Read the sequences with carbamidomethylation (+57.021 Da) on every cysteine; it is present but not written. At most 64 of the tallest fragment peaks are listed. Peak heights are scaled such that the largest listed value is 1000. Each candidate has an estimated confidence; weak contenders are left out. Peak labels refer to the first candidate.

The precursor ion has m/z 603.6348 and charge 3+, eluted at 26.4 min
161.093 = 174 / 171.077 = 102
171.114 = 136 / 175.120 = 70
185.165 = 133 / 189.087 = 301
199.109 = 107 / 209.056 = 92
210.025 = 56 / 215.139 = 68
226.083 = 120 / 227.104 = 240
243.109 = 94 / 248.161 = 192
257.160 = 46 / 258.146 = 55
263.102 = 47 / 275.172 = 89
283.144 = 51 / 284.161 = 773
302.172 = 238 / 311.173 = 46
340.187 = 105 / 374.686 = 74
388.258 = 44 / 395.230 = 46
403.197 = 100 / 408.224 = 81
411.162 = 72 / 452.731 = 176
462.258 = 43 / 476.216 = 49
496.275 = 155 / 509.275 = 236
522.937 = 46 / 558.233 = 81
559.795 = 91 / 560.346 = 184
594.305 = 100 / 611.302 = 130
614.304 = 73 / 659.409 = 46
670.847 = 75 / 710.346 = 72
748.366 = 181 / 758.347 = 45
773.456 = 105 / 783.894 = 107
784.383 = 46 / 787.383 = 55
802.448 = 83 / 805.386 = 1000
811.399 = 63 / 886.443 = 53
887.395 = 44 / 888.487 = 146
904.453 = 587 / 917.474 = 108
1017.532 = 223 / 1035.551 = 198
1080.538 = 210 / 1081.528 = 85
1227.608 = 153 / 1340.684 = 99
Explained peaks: 175.120 [y1], 802.448 [y6], 917.474 [y7], 1080.538 [y8], 1227.608 [y9], 614.304 [y9²⁺], 1340.684 [y10], 670.847 [y10²⁺], 783.894 [y12²⁺], 522.937 [y12³⁺], 243.109 [b2], 226.083 [b2-NH3]
Candidates:
- NQPELFYDEQELKR (prob. 0.90)
Modifications: none
Molecular formula: C80H121N21O27
Error: +4.7 ppm
Explained intensity: 14%
Bond coverage: 7 of 13
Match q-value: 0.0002
Residues the ladder does not order: N1-Q2, P3-E4, E9-K13
Likely also present: STLVGHDTFTK (2+, m/z 603.31): 189.087 [b2], 248.161 [y2], 302.172 [b3], 395.230 [y3], 496.275 [y4], 611.302 [y5], 710.346 [b7], 748.366 [y6], 805.386 [y7], 811.399 [b8], 904.453 [y8]

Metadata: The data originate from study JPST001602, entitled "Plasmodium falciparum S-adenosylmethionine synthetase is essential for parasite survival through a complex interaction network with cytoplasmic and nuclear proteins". Experimental condition: organism: Plasmodium falciparum; strain: NF54; extract: streptavidin pull-down of biotinylated proteins; method: nanoLC-MS/MS Orbitrap Exploris 480 DDA positive mode. For digestion, trypsin was used. Fragmentation was carried out by HCD.